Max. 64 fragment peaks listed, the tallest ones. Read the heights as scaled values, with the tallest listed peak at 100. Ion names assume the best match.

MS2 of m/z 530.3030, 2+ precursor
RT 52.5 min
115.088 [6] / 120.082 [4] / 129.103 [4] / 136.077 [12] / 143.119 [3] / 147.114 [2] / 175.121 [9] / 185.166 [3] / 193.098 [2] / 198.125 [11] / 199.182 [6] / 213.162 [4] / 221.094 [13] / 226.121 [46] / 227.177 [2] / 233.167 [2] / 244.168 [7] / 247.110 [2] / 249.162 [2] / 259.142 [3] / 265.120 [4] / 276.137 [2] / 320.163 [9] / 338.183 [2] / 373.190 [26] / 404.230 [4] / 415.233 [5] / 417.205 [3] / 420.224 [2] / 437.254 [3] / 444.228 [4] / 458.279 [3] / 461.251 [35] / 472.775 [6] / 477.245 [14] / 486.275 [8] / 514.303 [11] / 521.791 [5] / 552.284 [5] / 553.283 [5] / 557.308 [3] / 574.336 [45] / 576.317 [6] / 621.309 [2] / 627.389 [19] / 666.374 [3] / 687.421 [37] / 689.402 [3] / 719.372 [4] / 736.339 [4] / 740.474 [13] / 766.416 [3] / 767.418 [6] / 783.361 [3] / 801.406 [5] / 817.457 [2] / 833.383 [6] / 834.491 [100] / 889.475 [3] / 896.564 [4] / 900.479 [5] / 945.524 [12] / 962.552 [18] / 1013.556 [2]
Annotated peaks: 175.121 is y1, 404.230 is y4, 461.251 is y5, 574.336 is y6, 687.421 is y7, 834.491 is y8, 962.552 is y9, 226.121 is b2, 373.190 is b3, 486.275 is b4, 259.142 is y2-NH3, 444.228 is y5-NH3, 557.308 is y6-NH3, 817.457 is y8-NH3, 945.524 is y9-NH3, 472.775 is y9-H2O++, 767.418 is b8-NH3, 198.125 is a2, 458.279 is a4, 521.791 is p-NH3++, 199.182 is internal II-CO, 227.177 is internal II, 276.137 is internal QF, 120.082 is imm(F)
Top candidate: PQFIIGGATR - 99%
Mods: none | Molecular formula: C48H78N14O13 | Calculated monoisotopic mass: 1058.5873 Da | Bond coverage: 7 of 9 | Organism: Homo sapiens | Measured neutral mass: 1058.591 Da | Residues the ladder does not order: G7-T9

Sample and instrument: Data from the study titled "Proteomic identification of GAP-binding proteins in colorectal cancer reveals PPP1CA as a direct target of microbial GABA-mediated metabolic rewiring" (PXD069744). Source species: Homo sapiens. Sample conditions: strain: RKO; material: cell lysate; health: colorectal cancer; treatment: vehicle (DMSO). The digestion used trypsin. Run on Orbitrap Fusion Lumos, fragmented with HCD.